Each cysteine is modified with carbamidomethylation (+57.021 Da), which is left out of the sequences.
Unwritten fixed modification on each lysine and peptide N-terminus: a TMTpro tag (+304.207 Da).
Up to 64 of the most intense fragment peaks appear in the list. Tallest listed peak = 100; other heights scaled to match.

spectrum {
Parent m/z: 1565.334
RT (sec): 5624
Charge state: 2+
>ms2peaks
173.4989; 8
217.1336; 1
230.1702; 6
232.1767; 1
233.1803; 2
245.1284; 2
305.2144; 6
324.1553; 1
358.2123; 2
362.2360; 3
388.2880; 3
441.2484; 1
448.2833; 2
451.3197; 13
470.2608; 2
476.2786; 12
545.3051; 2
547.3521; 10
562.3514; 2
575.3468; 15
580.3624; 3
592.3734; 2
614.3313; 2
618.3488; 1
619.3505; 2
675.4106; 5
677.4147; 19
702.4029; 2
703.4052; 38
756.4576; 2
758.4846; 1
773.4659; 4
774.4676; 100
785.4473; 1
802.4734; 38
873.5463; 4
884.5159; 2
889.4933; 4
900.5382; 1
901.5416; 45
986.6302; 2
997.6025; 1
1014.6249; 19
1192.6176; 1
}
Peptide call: GNVQVVIPFLTESYSSSQDPPEK (confident)
Formula: C128[13C]14H223N29[15N]4O45 | Monoisotopic mass: 3128.6527 Da | Share of listed intensity explained: 90% | Bond coverage: 12 of 22 | Source protein: Ubiquitin-like modifier-activating enzyme 1 (Uba1, Q5U300) | Order not shown by the fragments: P8-Q18
Peak identities: int. PF-28 at 217.1336 | int. PF at 245.1284 | cleaved tag at 305.2144 | int. PPE at 324.1553 | int. IPF at 358.2123 | b1 at 362.2360 | int. NVQV at 441.2484 | a2 at 448.2833 | y1 at 451.3197 | b2 at 476.2786 | a3 at 547.3521 | y2-18 at 562.3514 | b3 at 575.3468 | y2 at 580.3624 | a4 at 675.4106 | y3 at 677.4147 | b4 at 703.4052 | y4-18 at 756.4576 | y4 at 774.4676 | b5-17 at 785.4473 | b5 at 802.4734 | a6 at 873.5463 | b6-17 at 884.5159 | y5 at 889.4933 | b6 at 901.5416 | a7 at 986.6302 | b7-17 at 997.6025 | b7 at 1014.6249

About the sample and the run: Sample from Rattus norvegicus. Conditions of this sample: material: whole brain. Enzymatic digestion was performed using trypsin. Peptides were fragmented with HCD and the spectra were recorded on Orbitrap Fusion.